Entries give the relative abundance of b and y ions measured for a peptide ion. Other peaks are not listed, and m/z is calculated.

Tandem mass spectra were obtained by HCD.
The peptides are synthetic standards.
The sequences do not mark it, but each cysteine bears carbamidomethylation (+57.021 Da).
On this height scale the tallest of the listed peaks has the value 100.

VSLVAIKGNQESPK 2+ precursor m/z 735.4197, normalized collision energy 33
* 147.113 15% [y(1)]
* 187.108 25% [b(2)]
* 244.166 78% [y(2)]
* 300.192 59% [b(3)]
* 331.198 34% [y(3)]
* 399.260 22% [b(4)]
* 444.233 14% [y(8)^2]
* 460.240 9% [y(4)]
* 470.297 33% [b(5)]
* 500.775 10% [y(9)^2]
* 536.293 24% [y(10)^2]
* 570.325 1% [b(11)^2]
* 583.381 9% [b(6)]
* 585.828 37% [y(11)^2]
* 588.299 5% [y(5)]
* 642.370 27% [y(12)^2]
* 685.886 34% [y(13)^2]
* 702.342 11% [y(6)]
* 759.363 100% [y(7)]
* 768.498 3% [b(8)]
* 882.541 2% [b(9)]
* 887.458 95% [y(8)]
* 1000.542 57% [y(9)]
* 1010.599 1% [b(10)]
* 1071.579 96% [y(10)]
* 1139.642 3% [b(11)]
* 1170.648 28% [y(11)]
* 1226.674 8% [b(12)]
* 1283.732 7% [y(12)]
* 1370.764 2% [y(13)]

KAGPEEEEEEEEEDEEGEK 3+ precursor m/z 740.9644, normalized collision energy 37
* 147.113 37% [y(1)]
* 200.139 10% [b(2)]
* 257.161 8% [b(3)]
* 276.155 11% [y(2)]
* 333.177 100% [y(3)]
* 371.174 3% [b(7)^2]
* 435.696 3% [b(8)^2]
* 462.219 54% [y(4)]
* 483.256 26% [b(5)]
* 591.262 58% [y(5)]
* 612.299 39% [b(6)]
* 706.289 83% [y(6)]
* 741.341 55% [b(7)]
* 835.332 78% [y(7)]
* 870.384 59% [b(8)]
* 964.374 61% [y(8)]
* 999.427 55% [b(9)]
* 1093.417 35% [y(9)]
* 1128.469 33% [b(10)]
* 1222.459 14% [y(10)]
* 1257.512 13% [b(11)]
* 1351.502 3% [y(11)]
* 1386.554 2% [b(12)]
* 1480.545 2% [y(12)]

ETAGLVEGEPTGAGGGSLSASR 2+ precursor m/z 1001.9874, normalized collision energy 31
* 175.119 4% [y(1)]
* 231.098 1% [b(2)]
* 262.151 5% [y(2)]
* 333.188 3% [y(3)]
* 359.156 8% [b(4)]
* 420.220 5% [y(4)]
* 472.240 11% [b(5)]
* 533.304 2% [y(5)]
* 559.283 6% [y(13)^2]
* 571.309 5% [b(6)]
* 677.358 2% [y(7)]
* 700.351 2% [b(7)]
* 734.379 4% [y(8)]
* 757.373 3% [b(8)]
* 791.401 17% [y(9)]
* 862.438 5% [y(10)]
* 886.415 3% [b(9)]
* 919.459 11% [y(11)]
* 1020.507 4% [y(12)]
* 1117.560 100% [y(13)]
* 1246.602 8% [y(14)]
* 1303.624 39% [y(15)]
* 1432.666 37% [y(16)]
* 1531.735 19% [y(17)]
* 1644.819 1% [y(18)]
* 1701.840 2% [y(19)]

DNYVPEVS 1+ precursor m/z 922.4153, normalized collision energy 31
* 106.050 2% [y(1)]
* 205.118 9% [y(2)]
* 230.077 100% [b(2)]
* 334.161 5% [y(3)]
* 393.140 78% [b(3)]
* 431.214 89% [y(4)]
* 492.209 6% [b(4)]
* 530.282 3% [y(5)]
* 718.304 3% [b(6)]

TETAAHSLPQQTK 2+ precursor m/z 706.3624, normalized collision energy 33
* 147.113 12% [y(1)]
* 231.098 36% [b(2)]
* 248.160 27% [y(2)]
* 332.145 17% [b(3)]
* 376.219 12% [y(3)]
* 403.182 10% [b(4)]
* 454.727 1% [b(9)^2]
* 469.756 25% [y(8)^2]
* 474.219 8% [b(5)]
* 504.278 4% [y(4)]
* 505.275 10% [y(9)^2]
* 518.757 3% [b(10)^2]
* 540.793 9% [y(10)^2]
* 591.317 35% [y(11)^2]
* 601.330 100% [y(5)]
* 611.278 21% [b(6)]
* 633.310 2% [b(12)^2]
* 655.839 4% [y(12)^2]
* 698.310 21% [b(7)]
* 714.414 19% [y(6)]
* 801.446 43% [y(7)]
* 811.394 28% [b(8)]
* 908.447 2% [b(9)]
* 938.505 34% [y(8)]
* 1009.543 16% [y(9)]
* 1036.506 9% [b(10)]
* 1080.580 6% [y(10)]
* 1164.564 6% [b(11)]
* 1181.627 7% [y(11)]
* 1265.612 1% [b(12)]

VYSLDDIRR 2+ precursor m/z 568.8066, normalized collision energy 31
* 175.119 95% [y(1)]
* 263.139 44% [b(2)]
* 280.169 74% [y(4)^2]
* 337.683 7% [y(5)^2]
* 350.171 30% [b(3)]
* 394.225 8% [y(6)^2]
* 437.741 100% [y(7)^2]
* 444.304 42% [y(3)]
* 519.272 100% [y(8)^2]
* 559.331 37% [y(4)]
* 674.358 8% [y(5)]
* 787.442 8% [y(6)]
* 874.474 46% [y(7)]
* 962.494 37% [b(8)]